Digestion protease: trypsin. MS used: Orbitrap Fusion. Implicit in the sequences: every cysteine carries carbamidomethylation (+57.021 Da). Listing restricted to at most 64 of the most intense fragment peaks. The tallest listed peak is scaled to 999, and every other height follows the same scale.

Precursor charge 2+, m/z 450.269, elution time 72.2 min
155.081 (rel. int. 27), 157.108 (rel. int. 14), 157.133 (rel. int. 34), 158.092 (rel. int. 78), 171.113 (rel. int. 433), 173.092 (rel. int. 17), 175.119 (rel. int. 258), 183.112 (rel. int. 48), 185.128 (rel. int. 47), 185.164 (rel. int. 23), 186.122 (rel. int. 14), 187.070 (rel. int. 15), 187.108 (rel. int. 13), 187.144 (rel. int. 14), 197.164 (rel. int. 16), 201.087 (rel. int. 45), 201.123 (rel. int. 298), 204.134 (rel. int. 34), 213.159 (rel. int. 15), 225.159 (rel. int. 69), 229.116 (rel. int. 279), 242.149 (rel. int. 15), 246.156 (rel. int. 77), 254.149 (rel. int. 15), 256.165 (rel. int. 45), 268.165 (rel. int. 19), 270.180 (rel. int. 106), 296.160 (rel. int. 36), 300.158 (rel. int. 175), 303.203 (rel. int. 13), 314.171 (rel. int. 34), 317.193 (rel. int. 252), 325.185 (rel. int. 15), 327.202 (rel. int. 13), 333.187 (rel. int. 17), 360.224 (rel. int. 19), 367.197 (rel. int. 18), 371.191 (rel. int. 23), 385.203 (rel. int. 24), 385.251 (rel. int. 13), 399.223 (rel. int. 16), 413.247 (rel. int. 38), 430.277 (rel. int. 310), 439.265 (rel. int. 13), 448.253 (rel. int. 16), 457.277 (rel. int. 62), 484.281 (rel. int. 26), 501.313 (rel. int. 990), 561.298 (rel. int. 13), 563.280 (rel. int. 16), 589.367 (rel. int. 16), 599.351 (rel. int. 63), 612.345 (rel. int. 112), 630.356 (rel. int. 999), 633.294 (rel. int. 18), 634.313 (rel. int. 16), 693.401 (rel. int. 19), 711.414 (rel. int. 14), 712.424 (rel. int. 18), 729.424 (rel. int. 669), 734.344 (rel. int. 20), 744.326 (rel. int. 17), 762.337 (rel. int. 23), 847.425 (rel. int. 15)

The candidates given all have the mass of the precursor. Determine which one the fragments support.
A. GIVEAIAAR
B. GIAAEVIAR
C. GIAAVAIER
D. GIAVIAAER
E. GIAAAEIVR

Best fit: A
Matched b and y ion counts: 10 for A, 5 for B, 4 for C, 4 for D and 4 for E.

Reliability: very high, 99%
Peak annotations: y6 630.356, y5 501.313, y7 729.424, b2 171.113, y4 430.277, internal VE-CO 201.123, internal VE 229.116, y1 175.119, y3 317.193, y6-H2O 612.345, b3 270.180, y1-NH3 158.092, y2 246.156, internal AI 185.128, internal AIA 256.165, internal EA 201.087, y4-NH3 413.247, internal EAI-H2O 296.160, internal AI-CO 157.133, internal EAI 314.171, internal IV-CO 185.164, internal EA-CO 173.092, b4 399.223, internal IV 213.159, y7-H2O 711.414, y1-H2O 157.108, internal AIAA 327.202